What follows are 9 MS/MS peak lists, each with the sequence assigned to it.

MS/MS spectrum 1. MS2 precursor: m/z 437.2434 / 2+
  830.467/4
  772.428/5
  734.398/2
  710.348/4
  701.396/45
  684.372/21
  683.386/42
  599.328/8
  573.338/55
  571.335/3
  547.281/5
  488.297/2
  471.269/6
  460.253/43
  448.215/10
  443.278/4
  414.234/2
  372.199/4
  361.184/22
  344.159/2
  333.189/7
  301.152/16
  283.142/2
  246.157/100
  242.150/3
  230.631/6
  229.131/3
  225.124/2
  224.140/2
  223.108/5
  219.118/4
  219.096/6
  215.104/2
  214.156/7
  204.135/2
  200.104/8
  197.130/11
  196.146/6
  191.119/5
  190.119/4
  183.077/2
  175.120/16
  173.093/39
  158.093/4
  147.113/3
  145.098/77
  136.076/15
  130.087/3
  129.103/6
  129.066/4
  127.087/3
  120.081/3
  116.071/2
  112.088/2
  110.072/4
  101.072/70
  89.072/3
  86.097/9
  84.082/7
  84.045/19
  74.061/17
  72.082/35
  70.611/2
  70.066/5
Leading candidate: TAQIVDAR (90%)
Elemental formula: C36H64N12O13 | Backbone bonds with an ion: 7 of 7
Peaks accounted for: y1 (175.120), y2 (246.157), y3 (361.184), y4 (460.253), y4 2+ (230.631), y5 (573.338), y6 (701.396), y7 (772.428), b2 (173.093), b3 (301.152), b4 (414.234), y1-NH3 (158.093), y2-NH3 (229.131), y3-NH3 (344.159), y6-H2O (683.386), y6-NH3 (684.372), b3-H2O (283.142), a1 (74.061), a2 (145.098), internal AQ (200.104), internal QI-CO (214.156), internal VD (215.104), internal QI (242.150), imm. V (72.082), imm. Q-NH3 (84.045), imm. L/I (86.097), imm. Q (101.072), imm. R-NH3 (112.088)

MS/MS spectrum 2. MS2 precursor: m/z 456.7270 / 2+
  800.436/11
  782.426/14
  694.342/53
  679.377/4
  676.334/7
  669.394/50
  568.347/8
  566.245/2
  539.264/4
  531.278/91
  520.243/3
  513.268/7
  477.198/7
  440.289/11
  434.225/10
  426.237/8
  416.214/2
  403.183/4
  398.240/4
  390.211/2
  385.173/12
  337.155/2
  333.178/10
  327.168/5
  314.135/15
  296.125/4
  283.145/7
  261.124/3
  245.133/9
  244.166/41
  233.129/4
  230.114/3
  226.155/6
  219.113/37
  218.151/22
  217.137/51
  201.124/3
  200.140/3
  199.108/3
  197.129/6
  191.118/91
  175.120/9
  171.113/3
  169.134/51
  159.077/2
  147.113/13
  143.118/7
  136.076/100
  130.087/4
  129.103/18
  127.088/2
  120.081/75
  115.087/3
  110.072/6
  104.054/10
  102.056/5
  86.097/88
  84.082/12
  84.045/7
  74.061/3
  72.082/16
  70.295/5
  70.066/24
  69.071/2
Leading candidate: AFYPTDAK (99%)
Elemental formula: C43H61N9O13 | Backbone bonds with an ion: 6 of 7
Peaks accounted for: y1 (147.113), y2 (218.151), y3 (333.178), y4 (434.225), y5 (531.278), y6 (694.342), b2 (219.113), y1-H2O (129.103), y1-NH3 (130.087), y2-H2O (200.140), y2-NH3 (201.124), y4-H2O (416.214), y5-H2O (513.268), y6-H2O (676.334), a2 (191.118), internal PT-CO (171.113), internal PT (199.108), internal YP-CO (233.129), internal YP (261.124), internal PTD-H2O (296.125), internal PTD (314.135), internal PTDA (385.173), internal YPTD (477.198), imm. P (70.066), imm. T (74.061), imm. K-NH3 (84.082), imm. F (120.081), imm. Y (136.076)

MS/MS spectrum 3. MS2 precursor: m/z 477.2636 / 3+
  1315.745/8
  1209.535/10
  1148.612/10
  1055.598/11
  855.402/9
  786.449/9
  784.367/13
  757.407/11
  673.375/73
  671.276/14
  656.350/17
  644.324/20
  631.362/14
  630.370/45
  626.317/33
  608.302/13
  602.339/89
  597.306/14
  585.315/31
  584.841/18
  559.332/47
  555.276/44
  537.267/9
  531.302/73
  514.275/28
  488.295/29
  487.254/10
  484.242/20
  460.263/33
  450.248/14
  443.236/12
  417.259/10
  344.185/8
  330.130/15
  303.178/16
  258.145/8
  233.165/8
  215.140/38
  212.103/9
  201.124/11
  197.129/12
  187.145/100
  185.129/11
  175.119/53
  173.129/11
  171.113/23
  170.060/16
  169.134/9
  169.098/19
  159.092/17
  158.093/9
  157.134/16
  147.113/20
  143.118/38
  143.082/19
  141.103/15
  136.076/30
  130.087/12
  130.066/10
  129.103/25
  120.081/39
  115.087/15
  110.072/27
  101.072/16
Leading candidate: SARQASRQWLAR (90%)
Elemental formula: C60H100N24O17 | Backbone bonds with an ion: 5 of 11
Peaks accounted for: y1 (175.119), y5 (673.375), b3 2+ (158.093), b4 (443.236), b5 (514.275), b7 (757.407), y5-NH3 (656.350), y7-NH3 2+ (450.248), imm. Q (101.072), imm. W (159.092)

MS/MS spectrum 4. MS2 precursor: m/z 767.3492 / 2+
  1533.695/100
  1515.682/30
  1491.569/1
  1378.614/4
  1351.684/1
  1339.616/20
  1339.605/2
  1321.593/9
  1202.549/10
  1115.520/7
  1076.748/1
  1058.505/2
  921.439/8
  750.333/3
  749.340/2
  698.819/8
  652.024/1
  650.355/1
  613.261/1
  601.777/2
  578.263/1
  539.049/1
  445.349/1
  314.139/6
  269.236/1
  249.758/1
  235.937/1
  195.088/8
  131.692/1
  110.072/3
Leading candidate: HGHSGHGQSTQTGSR (90%)
Elemental formula: C59H92N26O23 | Backbone bonds with an ion: 6 of 14
Peaks accounted for: y9 (921.439), y10 (1058.505), y11 (1115.520), y12 (1202.549), y12 2+ (601.777), y13 (1339.605), y14 2+ (698.819), b2 (195.088), b6 (613.261), y13-H2O (1321.593), y14-H2O (1378.614), b3-H2O (314.139), prec (1533.695), imm. H (110.072)

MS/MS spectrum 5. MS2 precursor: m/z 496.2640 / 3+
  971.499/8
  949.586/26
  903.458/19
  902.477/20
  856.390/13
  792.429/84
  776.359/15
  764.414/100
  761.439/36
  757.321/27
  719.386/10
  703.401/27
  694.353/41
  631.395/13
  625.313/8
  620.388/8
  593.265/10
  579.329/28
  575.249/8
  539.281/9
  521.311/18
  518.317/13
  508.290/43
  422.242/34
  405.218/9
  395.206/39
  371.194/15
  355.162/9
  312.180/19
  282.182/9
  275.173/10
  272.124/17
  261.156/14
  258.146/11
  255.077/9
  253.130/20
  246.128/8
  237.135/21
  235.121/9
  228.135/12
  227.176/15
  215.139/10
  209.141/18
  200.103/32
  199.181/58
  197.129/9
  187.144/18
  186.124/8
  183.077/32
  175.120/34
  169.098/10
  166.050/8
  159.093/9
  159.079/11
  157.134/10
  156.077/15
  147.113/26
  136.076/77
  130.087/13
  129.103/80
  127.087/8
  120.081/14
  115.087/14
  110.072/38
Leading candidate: HVPALIVSNEDHR (90%)
Elemental formula: C64H103N21O20 | Backbone bonds with an ion: 7 of 12
Peaks accounted for: y1 (175.120), y2 (312.180), y6 (757.321), y7 (856.390), b2 (237.135), b4 (405.218), b5 (518.317), b6 (631.395), a2 (209.141), imm. H (110.072)

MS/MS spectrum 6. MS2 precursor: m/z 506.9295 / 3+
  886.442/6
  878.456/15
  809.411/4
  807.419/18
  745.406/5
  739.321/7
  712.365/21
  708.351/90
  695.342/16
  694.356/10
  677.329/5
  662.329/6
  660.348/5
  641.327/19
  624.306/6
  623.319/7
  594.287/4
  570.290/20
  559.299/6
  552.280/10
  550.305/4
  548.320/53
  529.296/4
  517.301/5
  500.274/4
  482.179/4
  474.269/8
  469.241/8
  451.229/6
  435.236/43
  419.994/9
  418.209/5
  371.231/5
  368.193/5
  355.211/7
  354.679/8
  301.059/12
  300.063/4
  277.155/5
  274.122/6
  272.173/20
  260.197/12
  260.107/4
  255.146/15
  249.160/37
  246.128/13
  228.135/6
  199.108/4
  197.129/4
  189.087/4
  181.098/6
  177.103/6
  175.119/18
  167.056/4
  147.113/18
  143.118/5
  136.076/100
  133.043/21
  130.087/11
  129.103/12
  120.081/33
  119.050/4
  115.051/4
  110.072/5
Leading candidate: TPVGNTAAVC[Carbamidomethyl]IYPR (99%)
Elemental formula: C66H107N19O20S | Backbone bonds with an ion: 10 of 13
Peaks accounted for: y1 (175.119), y2 (272.173), y3 (435.236), y4 (548.320), y5 (708.351), y5 2+ (354.679), y6 (807.419), y7 (878.456), b2 (199.108), b5 (469.241), b6 (570.290), b7 (641.327), b8 (712.365), y2-NH3 (255.146), y3-NH3 (418.209), b2-H2O (181.098), b5-H2O (451.229), b6-H2O (552.280), b7-H2O (623.319), b7-NH3 (624.306), b8-H2O (694.356), b8-NH3 (695.342), internal PV (197.129), internal C[Carbamidomethyl]I-CO (246.128), internal IY-CO (249.160), internal VC[Carbamidomethyl] (260.107), internal C[Carbamidomethyl]I (274.122), internal IY (277.155), internal PVGN (368.193), imm. C(cam) (133.043), imm. Y (136.076)

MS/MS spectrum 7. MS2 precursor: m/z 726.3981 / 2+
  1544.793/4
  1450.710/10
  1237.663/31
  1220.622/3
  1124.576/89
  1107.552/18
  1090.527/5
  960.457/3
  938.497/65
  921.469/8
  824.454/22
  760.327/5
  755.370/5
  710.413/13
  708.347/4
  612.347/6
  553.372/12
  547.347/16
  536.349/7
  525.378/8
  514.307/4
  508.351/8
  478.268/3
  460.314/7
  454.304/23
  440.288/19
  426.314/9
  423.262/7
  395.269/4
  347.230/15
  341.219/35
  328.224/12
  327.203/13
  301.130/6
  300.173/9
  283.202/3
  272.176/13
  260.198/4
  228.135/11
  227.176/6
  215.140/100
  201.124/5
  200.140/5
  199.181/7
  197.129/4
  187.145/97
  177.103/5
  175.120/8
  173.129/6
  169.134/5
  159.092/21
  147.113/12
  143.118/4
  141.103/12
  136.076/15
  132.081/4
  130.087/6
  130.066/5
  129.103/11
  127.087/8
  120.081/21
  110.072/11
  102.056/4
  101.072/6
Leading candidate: TLIWNNYSLSIK (99%)
Elemental formula: C68H106N16O19 | Backbone bonds with an ion: 10 of 11
Peaks accounted for: y1 (147.113), y2 (260.198), y3 (347.230), y4 (460.314), y5 (547.347), y6 (710.413), y7 (824.454), y8 (938.497), y9 (1124.576), y10 (1237.663), b2 (215.140), b3 (328.224), b4 (514.307), y1-H2O (129.103), y1-NH3 (130.087), y8-NH3 (921.469), y9-NH3 (1107.552), b2-H2O (197.129), a2 (187.145), internal SL-CO (173.129), internal LI-CO (199.181), internal SL (201.124), internal LI (227.176), internal IW-CO (272.176), internal IW (300.173), internal WN (301.130), imm. Y (136.076), imm. W (159.092)

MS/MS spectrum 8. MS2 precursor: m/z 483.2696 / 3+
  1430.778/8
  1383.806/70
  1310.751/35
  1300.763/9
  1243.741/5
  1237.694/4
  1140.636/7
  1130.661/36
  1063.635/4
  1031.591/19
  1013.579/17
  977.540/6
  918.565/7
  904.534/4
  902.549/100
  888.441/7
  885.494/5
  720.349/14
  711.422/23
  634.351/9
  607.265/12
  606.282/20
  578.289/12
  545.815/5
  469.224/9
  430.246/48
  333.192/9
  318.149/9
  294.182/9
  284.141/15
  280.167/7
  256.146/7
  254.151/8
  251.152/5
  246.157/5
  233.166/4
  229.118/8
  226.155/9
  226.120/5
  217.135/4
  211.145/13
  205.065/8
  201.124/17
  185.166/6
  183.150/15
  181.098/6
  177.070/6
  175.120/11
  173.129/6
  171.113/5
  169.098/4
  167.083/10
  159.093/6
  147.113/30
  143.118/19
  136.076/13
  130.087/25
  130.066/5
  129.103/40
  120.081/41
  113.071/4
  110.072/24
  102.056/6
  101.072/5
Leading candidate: M[Oxidation]GLVEPLRELFK (99%)
Elemental formula: C66H110N16O18S | Backbone bonds with an ion: 7 of 11
Peaks accounted for: y1 (147.113), y2 (294.182), y7 (902.549), y8 (1031.591), y9 (1130.661), y10 (1243.741), y11 (1300.763), b2 (205.065), b3 (318.149), y1-H2O (129.103), y1-NH3 (130.087), y8-H2O (1013.579), b3-CH4SO (254.151), b9-CH4SO (977.540), b11-CH4SO (1237.694), a2 (177.070), imm. E (102.056), imm. F (120.081)

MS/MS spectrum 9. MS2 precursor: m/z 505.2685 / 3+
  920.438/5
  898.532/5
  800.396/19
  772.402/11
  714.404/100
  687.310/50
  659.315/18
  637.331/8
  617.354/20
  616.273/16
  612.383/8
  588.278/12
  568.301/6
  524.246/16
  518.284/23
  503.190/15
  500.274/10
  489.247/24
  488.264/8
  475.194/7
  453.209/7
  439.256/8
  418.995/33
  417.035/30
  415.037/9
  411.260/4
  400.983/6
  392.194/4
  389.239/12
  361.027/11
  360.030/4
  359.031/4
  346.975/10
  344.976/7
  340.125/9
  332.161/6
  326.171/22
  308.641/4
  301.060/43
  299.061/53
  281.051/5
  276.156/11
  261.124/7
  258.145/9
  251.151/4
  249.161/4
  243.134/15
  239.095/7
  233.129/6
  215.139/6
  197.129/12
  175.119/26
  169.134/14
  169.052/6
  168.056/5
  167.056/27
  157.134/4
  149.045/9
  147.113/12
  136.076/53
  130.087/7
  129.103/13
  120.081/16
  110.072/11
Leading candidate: YSDHIALPVEIEK (99%)
Elemental formula: C69H108N16O22 | Backbone bonds with an ion: 9 of 12
Peaks accounted for: y1 (147.113), y2 (276.156), y3 (389.239), y4 (518.284), y5 (617.354), y6 (714.404), y8 (898.532), b4 (503.190), b5 (616.273), b5 2+ (308.641), b6 (687.310), b7 (800.396), y1-H2O (129.103), y1-NH3 (130.087), y2-H2O (258.145), y4-H2O (500.274), a4 (475.194), a5 (588.278), a6 (659.315), a7 (772.402), internal PVE (326.171), internal SDH (340.125), internal LPVE (439.256), internal SDHI (453.209), internal PVEIE (568.301), imm. H (110.072), imm. Y (136.076)

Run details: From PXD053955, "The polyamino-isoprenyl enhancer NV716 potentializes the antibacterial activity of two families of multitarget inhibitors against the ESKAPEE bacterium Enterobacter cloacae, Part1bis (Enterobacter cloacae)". organism=Enterobacter cloacae. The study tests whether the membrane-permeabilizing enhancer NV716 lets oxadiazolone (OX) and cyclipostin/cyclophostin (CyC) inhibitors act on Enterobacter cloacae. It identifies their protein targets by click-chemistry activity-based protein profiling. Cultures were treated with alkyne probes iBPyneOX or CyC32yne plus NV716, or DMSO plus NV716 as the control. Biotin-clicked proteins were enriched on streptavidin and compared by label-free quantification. Enzymatic digestion was performed using trypsin. MS instrument: Q Exactive Plus. Processing: isotope clusters collapsed and converted to charge 1; other peaks left as measured.